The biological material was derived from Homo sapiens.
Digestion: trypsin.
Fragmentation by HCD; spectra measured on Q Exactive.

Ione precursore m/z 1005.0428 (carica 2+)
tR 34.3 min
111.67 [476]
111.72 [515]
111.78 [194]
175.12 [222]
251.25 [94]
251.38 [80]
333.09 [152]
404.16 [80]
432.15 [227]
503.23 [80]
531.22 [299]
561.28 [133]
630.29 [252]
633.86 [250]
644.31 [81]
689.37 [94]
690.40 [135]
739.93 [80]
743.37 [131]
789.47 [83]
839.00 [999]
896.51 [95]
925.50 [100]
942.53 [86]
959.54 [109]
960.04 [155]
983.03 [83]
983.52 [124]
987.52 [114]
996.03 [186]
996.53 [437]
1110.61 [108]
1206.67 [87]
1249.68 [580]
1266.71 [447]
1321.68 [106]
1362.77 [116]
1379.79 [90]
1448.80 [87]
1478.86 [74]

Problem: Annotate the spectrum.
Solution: 175.12 y1, 561.28 y5, 689.37 y6, 942.53 y8, 1266.71 y12, 633.86 y12²⁺, 1379.79 y13, 690.40 y13²⁺, 1478.86 y14, 739.93 y14²⁺, 789.47 y15²⁺, 839.00 y16²⁺, 896.51 y17²⁺, 333.09 b3, 432.15 b4, 531.22 b5, 630.29 b6, 743.37 b7, 1448.80 b14, 925.50 y8-NH3, 1249.68 y12-NH3, 1362.77 y13-NH3, 404.16 a4, 503.23 a5, 996.03 precursor-H2O²⁺, 996.53 precursor-NH3²⁺

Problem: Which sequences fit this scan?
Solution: GC[Carbamidomethyl]DVVVIPAGVPRKPGMTR
Certainty: 0.99

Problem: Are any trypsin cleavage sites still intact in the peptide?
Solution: 1, namely after R13.

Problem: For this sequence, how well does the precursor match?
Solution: Referenced to the computed m/z of 1005.0428, the error is 0.0 ppm.

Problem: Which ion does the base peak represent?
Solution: Ion: y16²⁺. m/z: 839.00. Corresponds to the last 16 residues (VVVIPAGVPRKPGMTR), charge 2+.

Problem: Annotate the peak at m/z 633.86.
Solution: The peak at m/z 633.86 is y12²⁺: the last 12 residues (PAGVPRKPGMTR), charge 2+.